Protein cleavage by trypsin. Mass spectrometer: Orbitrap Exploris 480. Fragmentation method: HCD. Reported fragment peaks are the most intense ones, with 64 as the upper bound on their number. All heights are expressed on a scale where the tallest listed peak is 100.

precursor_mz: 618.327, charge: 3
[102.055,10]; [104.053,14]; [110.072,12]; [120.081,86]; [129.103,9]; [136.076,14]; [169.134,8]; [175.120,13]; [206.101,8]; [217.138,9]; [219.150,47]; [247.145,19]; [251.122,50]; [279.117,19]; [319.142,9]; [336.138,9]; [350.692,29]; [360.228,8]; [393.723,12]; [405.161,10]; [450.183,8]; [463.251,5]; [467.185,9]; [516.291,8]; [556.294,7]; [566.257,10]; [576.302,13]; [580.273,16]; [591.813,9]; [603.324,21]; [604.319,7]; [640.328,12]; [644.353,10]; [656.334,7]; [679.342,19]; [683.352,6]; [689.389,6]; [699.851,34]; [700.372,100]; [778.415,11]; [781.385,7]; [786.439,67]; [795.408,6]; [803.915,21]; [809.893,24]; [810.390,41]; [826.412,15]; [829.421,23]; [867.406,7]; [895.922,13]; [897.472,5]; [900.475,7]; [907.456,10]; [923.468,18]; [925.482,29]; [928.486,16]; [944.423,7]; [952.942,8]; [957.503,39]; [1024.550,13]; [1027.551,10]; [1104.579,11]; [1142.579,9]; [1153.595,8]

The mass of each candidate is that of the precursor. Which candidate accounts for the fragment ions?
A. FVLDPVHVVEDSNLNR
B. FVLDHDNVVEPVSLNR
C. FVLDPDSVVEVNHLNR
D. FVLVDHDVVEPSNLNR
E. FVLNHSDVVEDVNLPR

D, that is, FVLVDHDVVEPSNLNR. Matched fragment ions of the b and y series: 6 for A, 4 for B, 4 for C, 17 for D and 4 for E.

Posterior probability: 99%
Labelled peaks: 175.120 y(1) | 516.291 y(4) | 603.324 y(5) | 700.372 y(6) | 350.692 y(6)^2+ | 829.421 y(7) | 928.486 y(8) | 1027.551 y(9) | 1142.579 y(10) | 640.328 y(11)^2+ | 803.915 y(14)^2+ | 247.145 b(2) | 360.228 b(3) | 826.412 b(7) | 925.482 b(8) | 1024.550 b(9) | 1153.595 b(10) | 683.352 y(6)-17 | 795.408 y(14)-17^2+ | 219.150 a(2) | 102.055 Imm-E | 110.072 Imm-H | 120.081 Imm-F
Likely also present: MFGNPLSENVK, 2+, precursor 618.31. Ions: 279.117 b(2) | 336.138 b(3) | 450.183 b(4) | 576.302 y(5) | 689.389 y(6) | 786.439 y(7) | 957.503 y(9) | 1104.579 y(10)